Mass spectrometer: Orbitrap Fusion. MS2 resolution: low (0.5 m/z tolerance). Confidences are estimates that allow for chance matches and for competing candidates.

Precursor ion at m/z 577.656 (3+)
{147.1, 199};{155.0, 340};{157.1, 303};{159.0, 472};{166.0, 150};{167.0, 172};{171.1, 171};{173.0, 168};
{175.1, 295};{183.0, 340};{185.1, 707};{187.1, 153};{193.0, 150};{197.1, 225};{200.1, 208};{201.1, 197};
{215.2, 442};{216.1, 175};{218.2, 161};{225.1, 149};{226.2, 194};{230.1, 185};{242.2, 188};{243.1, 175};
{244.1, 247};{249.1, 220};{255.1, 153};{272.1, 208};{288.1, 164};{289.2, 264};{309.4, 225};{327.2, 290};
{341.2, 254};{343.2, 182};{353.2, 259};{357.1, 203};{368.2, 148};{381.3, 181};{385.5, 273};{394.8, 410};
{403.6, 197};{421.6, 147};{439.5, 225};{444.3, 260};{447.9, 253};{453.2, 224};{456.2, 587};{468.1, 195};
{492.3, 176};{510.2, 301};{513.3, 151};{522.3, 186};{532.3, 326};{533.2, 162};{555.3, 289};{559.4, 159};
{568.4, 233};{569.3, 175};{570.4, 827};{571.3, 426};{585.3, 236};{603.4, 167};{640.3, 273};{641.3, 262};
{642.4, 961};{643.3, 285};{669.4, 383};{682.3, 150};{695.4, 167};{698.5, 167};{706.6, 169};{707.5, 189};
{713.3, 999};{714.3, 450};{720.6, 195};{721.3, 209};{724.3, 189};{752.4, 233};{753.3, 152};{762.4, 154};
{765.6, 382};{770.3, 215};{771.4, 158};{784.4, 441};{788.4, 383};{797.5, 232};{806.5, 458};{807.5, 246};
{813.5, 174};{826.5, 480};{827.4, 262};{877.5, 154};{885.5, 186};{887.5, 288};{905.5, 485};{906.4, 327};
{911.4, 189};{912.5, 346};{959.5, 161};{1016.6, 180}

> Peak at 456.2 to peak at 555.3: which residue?
Measured gap 99.1 versus residue mass 99.1: a match to valine (V).

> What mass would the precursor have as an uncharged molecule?
Computed: 1729.946 Da. Method: (m/z − 1.00728) × 3.

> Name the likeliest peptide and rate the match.
K(+8)GIHSSSTVLASVEAAR(+10) [almost certain]

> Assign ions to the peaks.
- 713.3: y7
- 642.4: y6
- 185.1: y1
- 456.2: y4
- 905.5: b9
- 826.5: y8
- 806.5: b8
- 714.3: y7 M+1
- 906.4: b9 M+1
- 532.3: y16^3
- 510.2: b10^2
- 327.2: y3
- 555.3: y5
- 887.5: b9-H2O
- 643.3: y6 M+1
- 827.4: y8 M+1
- 444.3: b4
- 353.2: b7^2
- 807.5: b8 M+1
- 695.4: y7-H2O
- 513.3: b5-H2O or y15^3

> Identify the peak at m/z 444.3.
The annotation at m/z 444.3 is b4, which stands for the first 4 residues (KGIH), charge 1+.

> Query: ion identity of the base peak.
The signal at m/z 713.3 corresponds to y7, namely the last 7 residues (ASVEAAR), charge 1+.

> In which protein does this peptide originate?
Transcription factor Sp3 (SP3, Q02447), residues 707 to 723.

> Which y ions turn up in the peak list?
y1, y3, y4, y5, y6, y7, y8 and y16.